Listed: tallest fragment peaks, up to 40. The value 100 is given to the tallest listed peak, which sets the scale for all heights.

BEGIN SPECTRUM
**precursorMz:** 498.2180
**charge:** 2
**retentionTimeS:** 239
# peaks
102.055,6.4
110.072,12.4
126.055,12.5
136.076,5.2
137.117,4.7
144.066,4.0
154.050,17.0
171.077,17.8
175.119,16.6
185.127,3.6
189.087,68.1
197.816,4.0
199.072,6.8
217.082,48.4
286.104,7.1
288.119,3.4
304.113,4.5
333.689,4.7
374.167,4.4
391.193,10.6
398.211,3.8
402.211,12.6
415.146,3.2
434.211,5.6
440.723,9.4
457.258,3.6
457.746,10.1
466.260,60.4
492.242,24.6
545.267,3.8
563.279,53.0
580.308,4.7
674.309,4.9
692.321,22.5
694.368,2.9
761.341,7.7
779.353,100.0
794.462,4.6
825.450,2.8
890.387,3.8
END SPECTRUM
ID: SESEATSER 0.99
PTMs: none
Chemical formula: C37H62N12O20
Matched intensity: 66%
Bonds covered: 6 of 8
Protein: Mitochondrial fission regulator 1 (MTFR1, Q15390)
Position in protein: 301-309
Taxon: Homo sapiens
Observed mass: 994.421 Da
Stretches of unproven order: S1-E2, S7-E8
Peak assignments:
175.119 → y1
391.193 → y3
492.242 → y4
563.279 → y5
692.321 → y6
779.353 → y7
217.082 → b2
304.113 → b3
374.167 → y3-NH3
545.267 → y5-H2O
674.309 → y6-H2O
761.341 → y7-H2O
890.387 → y8-H2O
199.072 → b2-H2O
286.104 → b3-H2O
415.146 → b4-H2O
189.087 → a2
288.119 → internal SEA
102.055 → imm(E)

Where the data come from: Sample source (organism): Homo sapiens. The sample: strain: HEK293; material: cells; extract: total proteome; method: SILAC labelling; fraction: 04. The proteins underwent trypsin digestion. Fragmentation was done with HCD.